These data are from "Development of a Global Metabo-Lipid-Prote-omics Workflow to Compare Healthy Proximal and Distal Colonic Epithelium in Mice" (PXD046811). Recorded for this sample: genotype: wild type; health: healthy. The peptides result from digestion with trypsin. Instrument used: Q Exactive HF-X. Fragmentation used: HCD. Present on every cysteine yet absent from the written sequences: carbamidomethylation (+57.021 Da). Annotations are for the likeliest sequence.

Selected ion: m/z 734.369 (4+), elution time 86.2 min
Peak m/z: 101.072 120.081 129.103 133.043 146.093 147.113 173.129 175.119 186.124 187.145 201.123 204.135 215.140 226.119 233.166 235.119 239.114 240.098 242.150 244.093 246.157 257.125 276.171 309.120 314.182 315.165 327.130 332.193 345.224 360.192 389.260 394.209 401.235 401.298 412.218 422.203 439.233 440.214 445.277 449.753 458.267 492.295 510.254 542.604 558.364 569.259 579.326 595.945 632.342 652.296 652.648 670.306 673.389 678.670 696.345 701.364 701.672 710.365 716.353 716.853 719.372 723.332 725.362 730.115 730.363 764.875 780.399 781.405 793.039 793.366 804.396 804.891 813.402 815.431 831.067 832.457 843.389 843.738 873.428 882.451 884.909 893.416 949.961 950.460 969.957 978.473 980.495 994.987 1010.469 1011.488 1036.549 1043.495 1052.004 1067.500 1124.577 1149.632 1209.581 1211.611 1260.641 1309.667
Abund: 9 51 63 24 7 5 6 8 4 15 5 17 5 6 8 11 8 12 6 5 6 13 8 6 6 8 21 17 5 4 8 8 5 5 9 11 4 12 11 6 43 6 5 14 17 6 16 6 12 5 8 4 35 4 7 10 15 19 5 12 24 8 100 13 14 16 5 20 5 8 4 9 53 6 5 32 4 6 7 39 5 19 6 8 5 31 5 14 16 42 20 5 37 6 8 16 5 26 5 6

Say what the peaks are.
147.113 y1 | 204.135 y2 | 332.193 y3 | 445.277 y4 | 558.364 y5 | 673.389 y6 | 458.267 y8(2+) | 1260.641 y11 | 696.345 y12(2+) | 764.875 y13(2+) | 510.254 y13(3+) | 813.402 y14(2+) | 542.604 y14(3+) | 893.416 y15(2+) | 595.945 y15(3+) | 949.961 y16(2+) | 978.473 y17(2+) | 652.648 y17(3+) | 1052.004 y18(2+) | 701.672 y18(3+) | 1209.581 y21(2+) | 276.171 b2 | 632.342 b5 | 719.372 b6 | 360.192 b6(2+) | 832.457 b7 | 1036.549 b9 | 1149.632 b10 | 1309.667 b11 | 1010.469 b17(2+) | 1067.500 b18(2+) | 793.039 b20(3+) | 129.103 y1-H2O | 314.182 y3-H2O | 315.165 y3-NH3 | 449.753 y8-NH3(2+) | 804.396 y14-H2O(2+) | 804.891 y14-NH3(2+) | 884.909 y15-NH3(2+) | 969.957 y17-NH3(2+) | 1043.495 y18-NH3(2+) | 186.124 b3-H2O(2+) | 701.364 b6-H2O | 815.431 b7-NH3 | 730.115 precursor-NH3(4+) | 173.129 int(SI-CO) | 201.123 int(SI) | 235.119 int(PH) | 242.150 int(IQ) | 244.093 int(QD) | 101.072 imm. Q | 120.081 imm. F | 133.043 imm. C(cam) | 730.363 precursor-NH3(4+) iso1 | 793.366 b20(3+) iso1 | 950.460 y16(2+) iso1

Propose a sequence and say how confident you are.
- KFIQDSIFGLCPHMTEDNKDLIQGK, probability 99%
Probable co-eluting peptide: QQSLETAMSFVAR, 2+, precursor 734.37. Ions: 175.119 y1 | 246.157 y2 | 257.125 b2 | 345.224 y3 | 492.295 y4 | 579.326 y5 | 710.365 y6 | 781.405 y7 | 882.451 y8 | 1011.488 y9 | 1124.577 y10 | 1211.611 y11